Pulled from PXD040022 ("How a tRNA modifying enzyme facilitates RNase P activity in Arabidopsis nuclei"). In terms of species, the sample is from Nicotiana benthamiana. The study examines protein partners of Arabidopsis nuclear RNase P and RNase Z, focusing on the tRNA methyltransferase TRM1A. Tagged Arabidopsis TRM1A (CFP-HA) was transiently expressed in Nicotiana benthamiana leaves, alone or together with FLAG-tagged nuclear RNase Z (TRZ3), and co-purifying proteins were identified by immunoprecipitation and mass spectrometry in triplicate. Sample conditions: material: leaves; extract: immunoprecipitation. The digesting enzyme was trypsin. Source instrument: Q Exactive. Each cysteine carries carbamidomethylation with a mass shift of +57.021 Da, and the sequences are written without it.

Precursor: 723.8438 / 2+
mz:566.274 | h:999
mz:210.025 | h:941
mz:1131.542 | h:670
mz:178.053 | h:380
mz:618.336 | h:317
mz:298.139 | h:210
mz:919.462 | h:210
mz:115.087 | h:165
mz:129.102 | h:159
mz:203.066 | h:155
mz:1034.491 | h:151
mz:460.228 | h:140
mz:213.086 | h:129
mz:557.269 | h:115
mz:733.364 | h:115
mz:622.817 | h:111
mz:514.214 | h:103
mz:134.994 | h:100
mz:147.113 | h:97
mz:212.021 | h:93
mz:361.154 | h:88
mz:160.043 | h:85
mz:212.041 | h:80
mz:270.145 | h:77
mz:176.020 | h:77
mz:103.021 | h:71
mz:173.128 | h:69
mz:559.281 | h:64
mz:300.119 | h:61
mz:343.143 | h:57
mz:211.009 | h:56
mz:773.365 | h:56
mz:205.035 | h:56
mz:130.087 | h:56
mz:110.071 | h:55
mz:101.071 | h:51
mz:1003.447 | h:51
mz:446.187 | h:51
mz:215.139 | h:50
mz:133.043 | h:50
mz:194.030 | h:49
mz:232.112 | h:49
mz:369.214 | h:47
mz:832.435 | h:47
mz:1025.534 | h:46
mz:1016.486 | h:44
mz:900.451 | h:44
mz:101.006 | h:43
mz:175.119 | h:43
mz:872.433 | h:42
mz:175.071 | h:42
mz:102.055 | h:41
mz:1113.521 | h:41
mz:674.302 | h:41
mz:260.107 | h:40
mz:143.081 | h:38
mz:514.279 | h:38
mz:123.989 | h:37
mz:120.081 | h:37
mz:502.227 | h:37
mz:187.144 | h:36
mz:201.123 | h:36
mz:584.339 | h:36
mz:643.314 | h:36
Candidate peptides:
#1 DSLPDSVDWREK (99%)
Calculated monoisotopic mass: 1445.6787 Da
Mass error: -3.9 ppm
Explained intensity: 52%
Cleavages seen: 8 of 11
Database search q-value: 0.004
Measured neutral mass: 1445.673 Da
Termini: one end was not made by the enzyme
Interpreted peaks:
102.055 → imm(E)
129.102 → y(1)-H2O
130.087 → y(1)-NH3
147.113 → y(1)
173.128 → internal SL-CO
175.071 → a(2)
201.123 → internal SL
203.066 → b(2)
213.086 → internal PD
298.139 → b(3)-H2O
300.119 → internal PDS
514.214 → internal PDSVD
557.269 → y(9)-H2O 2+
566.274 → y(9) 2+
618.336 → y(4)
622.817 → y(10) 2+
733.364 → y(5)
832.435 → y(6)
919.462 → y(7)
1016.486 → y(8)-H2O
1034.491 → y(8)
1131.542 → y(9)